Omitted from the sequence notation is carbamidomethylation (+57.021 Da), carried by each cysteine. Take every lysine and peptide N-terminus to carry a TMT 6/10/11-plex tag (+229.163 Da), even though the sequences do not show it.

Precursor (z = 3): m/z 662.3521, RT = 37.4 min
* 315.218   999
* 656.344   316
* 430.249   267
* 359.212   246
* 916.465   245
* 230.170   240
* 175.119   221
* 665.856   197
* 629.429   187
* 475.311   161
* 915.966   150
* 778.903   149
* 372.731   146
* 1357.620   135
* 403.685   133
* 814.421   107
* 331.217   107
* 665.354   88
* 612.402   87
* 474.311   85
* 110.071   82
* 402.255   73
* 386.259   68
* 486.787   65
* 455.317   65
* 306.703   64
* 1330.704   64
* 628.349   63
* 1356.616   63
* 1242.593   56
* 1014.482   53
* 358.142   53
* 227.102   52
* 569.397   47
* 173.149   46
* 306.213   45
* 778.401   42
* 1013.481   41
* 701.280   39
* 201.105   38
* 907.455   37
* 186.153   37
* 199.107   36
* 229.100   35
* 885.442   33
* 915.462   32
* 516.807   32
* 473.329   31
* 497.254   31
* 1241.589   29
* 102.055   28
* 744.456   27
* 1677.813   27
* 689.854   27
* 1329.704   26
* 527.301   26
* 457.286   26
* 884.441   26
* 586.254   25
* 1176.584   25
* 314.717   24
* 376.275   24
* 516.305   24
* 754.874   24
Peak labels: 102.055 E immonium | 175.119 y1 | 199.107 internal PE-CO | 201.105 internal PM-CO | 227.102 internal PE | 229.100 internal PM | 230.170 whole tag | 306.703 y3-NH3^2 | 315.218 y3^2 | 331.217 a1 | 358.142 internal EPM | 359.212 b1 | 372.731 y4^2 | 402.255 a2 | 430.249 b2 | 455.317 internal PK | 486.787 y6^2 | 527.301 b3 | 586.254 internal PMELD | 612.402 y3-NH3 | 628.349 a4 | 629.429 y3 | 656.344 b4 | 665.354 y9^2 | 701.280 internal PMELDD | 744.456 y4 | 778.401 y11^2 | 884.441 b6 | 1013.481 b7 | 1241.589 b9 | 1329.704 y9 | 1356.616 b10
Putative peptide: EAPEPMELDDPKR, 99%
Molecular formula: C80[13C]8H143N19[15N]2O28S | Monoisotopic mass: 1984.0341 Da | Precursor mass error: +0.2 ppm | Explained intensity: 63% | Bond coverage: 9 of 12 | Measured neutral mass: 1984.034 Da | Residues whose order the peaks leave open: P5-M6, L8-D9, P11-K12

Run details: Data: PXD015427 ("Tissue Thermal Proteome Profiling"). The sample material stems from Rattus norvegicus. The protease here was trypsin. Acquired on Q Exactive with HCD.